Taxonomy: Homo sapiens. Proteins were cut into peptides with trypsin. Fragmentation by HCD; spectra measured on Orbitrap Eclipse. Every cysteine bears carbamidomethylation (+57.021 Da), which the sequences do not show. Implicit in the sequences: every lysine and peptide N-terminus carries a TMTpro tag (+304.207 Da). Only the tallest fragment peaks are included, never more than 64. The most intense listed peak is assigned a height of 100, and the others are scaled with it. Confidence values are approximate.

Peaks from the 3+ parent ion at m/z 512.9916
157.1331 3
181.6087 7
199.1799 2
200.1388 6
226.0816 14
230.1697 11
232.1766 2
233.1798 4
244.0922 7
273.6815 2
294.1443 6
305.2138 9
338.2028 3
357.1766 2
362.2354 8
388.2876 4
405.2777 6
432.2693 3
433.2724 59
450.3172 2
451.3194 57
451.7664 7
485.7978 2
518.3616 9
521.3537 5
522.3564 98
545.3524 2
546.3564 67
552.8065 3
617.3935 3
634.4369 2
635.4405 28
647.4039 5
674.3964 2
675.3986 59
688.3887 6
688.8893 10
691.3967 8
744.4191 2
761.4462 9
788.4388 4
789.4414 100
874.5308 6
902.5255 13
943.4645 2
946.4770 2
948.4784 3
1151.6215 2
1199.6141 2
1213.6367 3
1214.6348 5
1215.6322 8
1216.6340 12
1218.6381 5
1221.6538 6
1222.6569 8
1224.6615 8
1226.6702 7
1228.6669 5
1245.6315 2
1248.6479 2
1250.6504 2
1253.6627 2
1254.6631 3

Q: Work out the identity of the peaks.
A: y1 +K 451.32; y2 +A 522.36; y3 +L 635.44; b1 +G 362.24; b2 +A 433.27; b3 +I 546.36; b4 +E 675.40; b5 +N 789.44; b6 +L 902.53; a2 405.28; a3 518.36; a4 647.40; a5 761.45; a6 874.53; internal-EN-H2O 226.08; internal-EN 244.09; internal-IEN 357.18; whole tag 305.21

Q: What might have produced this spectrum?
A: GAIENLLAK - 99%

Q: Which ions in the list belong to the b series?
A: b1, b2, b3, b4, b5 and b6.

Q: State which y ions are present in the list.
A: y1, y2 and y3.

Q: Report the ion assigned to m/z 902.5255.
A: The identity of the m/z 902.5255 peak is b6: the first 6 residues (GAIENL), charge 1+.

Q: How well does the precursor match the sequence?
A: The m/z should be 512.9917 in theory, so the error is -0.2 ppm.